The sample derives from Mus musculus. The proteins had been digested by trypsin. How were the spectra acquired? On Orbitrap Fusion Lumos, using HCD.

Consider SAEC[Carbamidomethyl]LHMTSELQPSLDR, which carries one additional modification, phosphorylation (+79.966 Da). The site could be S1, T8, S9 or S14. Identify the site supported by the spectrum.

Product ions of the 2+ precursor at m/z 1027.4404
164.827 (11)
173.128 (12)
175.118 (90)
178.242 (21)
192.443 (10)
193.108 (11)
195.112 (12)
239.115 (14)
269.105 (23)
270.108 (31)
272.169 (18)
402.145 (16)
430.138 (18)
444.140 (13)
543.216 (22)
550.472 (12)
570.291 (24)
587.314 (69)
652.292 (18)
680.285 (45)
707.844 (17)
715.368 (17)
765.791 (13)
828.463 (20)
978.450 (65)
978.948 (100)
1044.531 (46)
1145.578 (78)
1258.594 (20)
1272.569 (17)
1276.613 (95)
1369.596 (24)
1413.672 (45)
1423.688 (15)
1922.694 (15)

The peptide is S[Phospho]AEC[Carbamidomethyl]LHMTSELQPSLDR; the site is S1. Placement on S1 fits y10+ at 1145.578, y11+ at 1276.613 and y12+ at 1413.672; placement on T8 does not. Placement on S1 fits y9+ at 1044.531, y10+ at 1145.578 and y11+ at 1276.613; placement on S9 does not. Evidence: y5+ at 587.314, y10+ at 1145.578 and y11+ at 1276.613. Fits S1. Does not fit S14.

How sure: almost certain
Ions assigned: 175.118: y1+ +R, 587.314: y5+, 715.368: y6+ +Q, 828.463: y7+ +L, 1044.531: y9+ +SE, 1145.578: y10+ +T, 1276.613: y11+ +M, 1413.672: y12+ +H, 570.291: y5-NH3+, 1258.594: y11-H2O+, 270.108: b3-H3PO4+, 430.138: b4-H3PO4+, 543.216: b5-H3PO4+, 680.285: b6-H3PO4+, 1369.596: b12-H3PO4+, 978.450: parent-H3PO4++, 269.105: int. HM, 978.948: parent-H3PO4++ isotope